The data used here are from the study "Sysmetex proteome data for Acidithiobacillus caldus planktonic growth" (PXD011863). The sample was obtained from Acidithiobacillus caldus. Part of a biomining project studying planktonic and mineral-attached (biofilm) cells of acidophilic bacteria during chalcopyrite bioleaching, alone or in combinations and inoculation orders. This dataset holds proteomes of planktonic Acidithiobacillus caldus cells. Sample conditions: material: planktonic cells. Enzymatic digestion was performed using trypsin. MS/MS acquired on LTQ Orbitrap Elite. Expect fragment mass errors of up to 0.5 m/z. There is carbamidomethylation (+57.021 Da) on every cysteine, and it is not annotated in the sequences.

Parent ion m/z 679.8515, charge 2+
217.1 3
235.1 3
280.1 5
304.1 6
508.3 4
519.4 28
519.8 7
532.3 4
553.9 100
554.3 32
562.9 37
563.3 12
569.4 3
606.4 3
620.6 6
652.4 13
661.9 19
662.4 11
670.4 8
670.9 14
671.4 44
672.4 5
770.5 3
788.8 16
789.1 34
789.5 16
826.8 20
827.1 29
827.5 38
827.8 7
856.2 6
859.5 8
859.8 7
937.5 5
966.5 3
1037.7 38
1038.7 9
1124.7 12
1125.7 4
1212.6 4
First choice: FSSPLGVYDFVK
Match confidence: very strong
Modified residues: none | Chemical formula: C66H95N13O18 | Calculated monoisotopic mass: 1357.6918 Da | Species: Acidithiobacillus caldus | Neutral mass: 1357.688 Da
Annotated peaks: 508.3 y4; 770.5 y6; 827.5 y7; 1037.7 y9; 519.4 y9++; 1124.7 y10; 562.9 y10++; 606.4 y11++; 235.1 b2; 532.3 b5; 966.5 b9; 1212.6 b11; 553.9 y10-H2O++; 217.1 b2-H2O; 304.1 b3-H2O; 670.4 b7-H2O; 670.9 precursor-H2O++; 1038.7 y9 iso1; 1125.7 y10 iso1